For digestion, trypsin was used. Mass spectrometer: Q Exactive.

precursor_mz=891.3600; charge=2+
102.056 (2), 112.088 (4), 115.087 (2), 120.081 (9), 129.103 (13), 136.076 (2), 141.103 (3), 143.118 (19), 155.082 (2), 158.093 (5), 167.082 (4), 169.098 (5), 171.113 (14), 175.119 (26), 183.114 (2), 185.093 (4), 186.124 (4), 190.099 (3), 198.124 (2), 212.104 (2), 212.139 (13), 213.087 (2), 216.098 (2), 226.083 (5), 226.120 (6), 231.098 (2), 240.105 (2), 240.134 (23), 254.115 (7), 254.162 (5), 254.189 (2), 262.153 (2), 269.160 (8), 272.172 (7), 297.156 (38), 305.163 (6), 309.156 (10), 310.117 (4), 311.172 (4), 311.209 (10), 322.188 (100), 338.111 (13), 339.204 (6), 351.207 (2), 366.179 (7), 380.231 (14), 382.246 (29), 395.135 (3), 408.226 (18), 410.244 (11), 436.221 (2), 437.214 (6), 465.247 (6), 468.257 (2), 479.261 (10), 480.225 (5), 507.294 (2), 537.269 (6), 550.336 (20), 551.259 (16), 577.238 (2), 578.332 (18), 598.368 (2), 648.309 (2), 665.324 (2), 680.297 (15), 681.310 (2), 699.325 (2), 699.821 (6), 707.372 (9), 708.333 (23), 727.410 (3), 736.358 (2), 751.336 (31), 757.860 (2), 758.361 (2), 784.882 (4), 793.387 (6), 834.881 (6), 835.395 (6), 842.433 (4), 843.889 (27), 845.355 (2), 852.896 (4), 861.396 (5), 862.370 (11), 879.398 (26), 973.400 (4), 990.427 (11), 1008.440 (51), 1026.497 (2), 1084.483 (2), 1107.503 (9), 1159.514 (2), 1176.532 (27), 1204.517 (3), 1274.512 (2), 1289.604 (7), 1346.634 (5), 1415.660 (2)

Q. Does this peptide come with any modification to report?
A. Yes. Mods: phosphorylation on S3 and phosphorylation on S6.

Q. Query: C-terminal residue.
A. R = arginine.

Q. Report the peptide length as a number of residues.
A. The peptide has 15 residues.

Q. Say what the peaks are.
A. 175.119 (y1 +R) | 322.188 (y2 +F) | 437.214 (y3 +D) | 551.259 (y4 +N) | 680.297 (y5 +E) | 751.336 (y6 +A) | 879.398 (y7 +Q) | 1008.440 (y8 +E) | 1107.503 (y9 +V) | 1274.512 (y10 +S[+79.9663]) | 171.113 (b2 +AV) | 338.111 (b3 +S[+79.9663]) | 395.135 (b4 +G) | 158.093 (y1-NH3) | 305.163 (y2-NH3) | 861.396 (y7-H2O) | 862.370 (y7-NH3) | 990.427 (y8-H2O) | 1176.532 (y10-H3PO4) | 1289.604 (y11-H3PO4) | 1346.634 (y12-H3PO4) | 240.134 (b3-H3PO4) | 297.156 (b4-H3PO4) | 410.244 (b5-H3PO4) | 577.238 (b6-H3PO4) | 143.118 (a2) | 310.117 (a3) | 102.056 (Imm-E) | 112.088 (Imm-R-NH3) | 120.081 (Imm-F)

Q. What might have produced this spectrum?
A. AVS[+79.9663]GIS[+79.9663]VEQAENDFR, 99%